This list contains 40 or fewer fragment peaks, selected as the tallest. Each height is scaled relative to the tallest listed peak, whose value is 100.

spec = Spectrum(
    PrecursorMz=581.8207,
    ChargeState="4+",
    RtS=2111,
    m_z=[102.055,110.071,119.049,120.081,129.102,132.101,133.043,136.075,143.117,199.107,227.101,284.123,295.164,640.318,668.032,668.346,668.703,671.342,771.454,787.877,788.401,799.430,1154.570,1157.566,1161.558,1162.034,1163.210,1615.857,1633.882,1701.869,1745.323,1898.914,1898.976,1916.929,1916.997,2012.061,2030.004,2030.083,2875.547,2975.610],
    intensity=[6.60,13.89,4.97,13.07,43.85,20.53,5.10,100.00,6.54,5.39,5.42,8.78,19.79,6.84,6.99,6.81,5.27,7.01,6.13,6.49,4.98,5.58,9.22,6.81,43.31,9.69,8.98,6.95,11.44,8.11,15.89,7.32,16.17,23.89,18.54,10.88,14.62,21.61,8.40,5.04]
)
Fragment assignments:
| m/z | ion |
|---|---|
| 132.10 | y1 +L |
| 295.16 | y2 +Y |
| 1633.88 | b14 |
| 1917.00 | b17 +PEG |
| 2030.08 | b18 +L |
| 199.11 | b2-NH3 |
| 1898.98 | b17-H2O |
| 2012.06 | b18-H2O |
| 227.10 | internal PE |
| 284.12 | internal PEG |
| 102.06 | immonium E |
| 136.08 | immonium Y |
ID: KSKENVLYKKQEGTPEGLYL [tentative, 60%]

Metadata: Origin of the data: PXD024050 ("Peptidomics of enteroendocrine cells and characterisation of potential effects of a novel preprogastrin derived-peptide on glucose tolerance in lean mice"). The sample material stems from Mus musculus. The experiment did not involve protease digestion of the sample. Recorded on Q Exactive.